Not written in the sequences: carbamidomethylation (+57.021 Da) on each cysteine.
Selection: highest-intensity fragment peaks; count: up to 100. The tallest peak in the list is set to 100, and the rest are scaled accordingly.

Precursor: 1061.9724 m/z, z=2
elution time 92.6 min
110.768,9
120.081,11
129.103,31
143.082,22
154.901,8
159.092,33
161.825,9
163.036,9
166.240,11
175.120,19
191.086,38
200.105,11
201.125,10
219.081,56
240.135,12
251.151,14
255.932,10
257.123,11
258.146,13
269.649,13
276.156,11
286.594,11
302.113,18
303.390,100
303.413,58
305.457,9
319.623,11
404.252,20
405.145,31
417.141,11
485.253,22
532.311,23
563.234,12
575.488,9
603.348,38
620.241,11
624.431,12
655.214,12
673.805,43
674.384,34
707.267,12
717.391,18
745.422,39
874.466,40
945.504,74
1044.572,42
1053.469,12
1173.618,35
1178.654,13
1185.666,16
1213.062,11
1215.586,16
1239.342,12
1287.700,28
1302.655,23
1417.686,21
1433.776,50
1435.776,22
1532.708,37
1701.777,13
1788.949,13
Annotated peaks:
y9	945.504
b2	219.081
y10	1044.572
y8	874.466
y7	745.422
y5	603.348
a2	191.086
y14	1532.708
y11	1173.618
y6	674.384
imm. W	159.092
y1-H2O	129.103
b4	405.145
y4	532.311
y12	1302.655
AA internal	143.082
y13	1417.686
y3	404.252
DW internal	302.113
y2-H2O	258.146
y15-NH3	1701.777
AQ internal	200.105
y2	276.156
DWD internal	417.141
Interpretation: SMADWDDEEVAEAAAQKEK, secure
Modified residues: none | Molecular formula: C88H135N23O36S | Calculated mass: 2121.9161 Da | Mass error: +6.7 ppm | Bond coverage: 15 of 18 | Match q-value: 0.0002 | Species: Drosophila melanogaster | Observed mass: 2121.930 Da | Stretches of unproven order: S1-M2, A3-D4, E18-K19

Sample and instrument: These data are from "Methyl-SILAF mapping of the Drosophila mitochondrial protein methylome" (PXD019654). The sample derives from Drosophila melanogaster. Protease for the digest: trypsin. These are HCD spectra.